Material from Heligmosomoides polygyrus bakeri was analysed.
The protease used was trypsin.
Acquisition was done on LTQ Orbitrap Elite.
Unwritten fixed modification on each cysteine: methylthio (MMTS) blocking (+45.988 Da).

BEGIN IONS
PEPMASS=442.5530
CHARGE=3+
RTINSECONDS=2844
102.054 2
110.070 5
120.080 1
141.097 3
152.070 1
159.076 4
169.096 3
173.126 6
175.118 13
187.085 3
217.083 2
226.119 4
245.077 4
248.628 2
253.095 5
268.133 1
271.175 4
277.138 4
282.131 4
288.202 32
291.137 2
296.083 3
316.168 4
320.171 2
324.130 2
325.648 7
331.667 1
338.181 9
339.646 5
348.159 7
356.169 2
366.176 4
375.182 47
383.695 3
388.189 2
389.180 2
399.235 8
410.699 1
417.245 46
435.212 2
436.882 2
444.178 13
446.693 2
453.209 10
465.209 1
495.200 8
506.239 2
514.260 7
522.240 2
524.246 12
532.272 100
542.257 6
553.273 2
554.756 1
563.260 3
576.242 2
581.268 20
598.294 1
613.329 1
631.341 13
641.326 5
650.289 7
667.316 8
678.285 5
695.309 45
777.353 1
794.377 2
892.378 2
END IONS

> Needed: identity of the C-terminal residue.
Arginine, written R.

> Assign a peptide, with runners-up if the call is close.
1. SLHDAGNVDELR: very strong

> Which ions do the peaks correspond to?
y4 = 532.272, y3 = 417.245, b7 = 695.309, y2 = 288.202, b6 = 581.268, y1 = 175.118, y5 = 631.341, b5 = 524.246, b4 = 453.209, b3 = 338.181, y3-H2O = 399.235, a7 = 667.316, y4-H2O = 514.260, b7 2+ = 348.159, a2 = 173.126, b7-NH3 2+ = 339.646, imm H = 110.070, b7-NH3 = 678.285, int(DE) = 245.077, b6-H2O 2+ = 282.131, y2-NH3 = 271.175, int(LHD) = 366.176, b8-NH3 2+ = 389.180, b3-H2O = 320.171, b9-NH3 = 892.378, b9-NH3 2+ = 446.693, b8 = 794.377, a6 = 553.273, int(HDA) = 324.130, imm E = 102.054, int(DE-CO) = 217.083, b6 2+ = 291.137, b5-H2O = 506.239, y10-NH3 2+ = 554.756, b8-NH3 = 777.353, y5-H2O = 613.329

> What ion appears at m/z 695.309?
It is b7 at m/z 695.309: the first 7 residues (SLHDAGN), charge 1+.

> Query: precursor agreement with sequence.
Error in ppm: 0.0 (calculated m/z 442.5530).